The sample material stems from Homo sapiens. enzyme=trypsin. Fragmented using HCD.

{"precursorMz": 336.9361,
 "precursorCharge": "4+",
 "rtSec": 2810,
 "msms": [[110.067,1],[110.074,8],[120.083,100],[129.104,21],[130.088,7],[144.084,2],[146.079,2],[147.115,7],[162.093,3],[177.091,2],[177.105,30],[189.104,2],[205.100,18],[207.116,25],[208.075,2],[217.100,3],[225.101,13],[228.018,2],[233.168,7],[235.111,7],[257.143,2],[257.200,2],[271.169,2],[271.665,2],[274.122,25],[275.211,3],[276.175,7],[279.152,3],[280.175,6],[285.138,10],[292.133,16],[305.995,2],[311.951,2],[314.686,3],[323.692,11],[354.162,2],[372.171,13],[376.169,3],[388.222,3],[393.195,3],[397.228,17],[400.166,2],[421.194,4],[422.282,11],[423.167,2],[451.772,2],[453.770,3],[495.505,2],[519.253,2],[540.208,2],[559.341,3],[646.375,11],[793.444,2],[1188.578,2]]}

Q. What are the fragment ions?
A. 110.074 imm(H), 120.083 imm(F), 129.104 y1-H2O, 130.088 y1-NH3, 147.115 y1, 177.105 a2, 205.100 b2, 207.116 internal-FS-CO, 217.100 internal-FS-H2O, 225.101 internal-SH, 235.111 internal-FS, 257.143 internal-HF-CO, 257.200 y2-H2O, 271.665 y4-NH3++, 274.122 b3-H2O, 275.211 y2, 276.175 internal-FK, 280.175 y4++, 285.138 internal-HF, 292.133 b3, 314.686 y5-H2O++, 323.692 y5++, 354.162 internal-FSH-H2O, 372.171 internal-FSH, 388.222 y6-H2O++, 397.228 y6++, 421.194 b4-H2O, 422.282 y3, 453.770 y7++, 559.341 y4, 646.375 y5, 793.444 y6

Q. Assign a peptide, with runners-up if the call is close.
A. GFSFLFSHFKK
Confidence in the match: 99%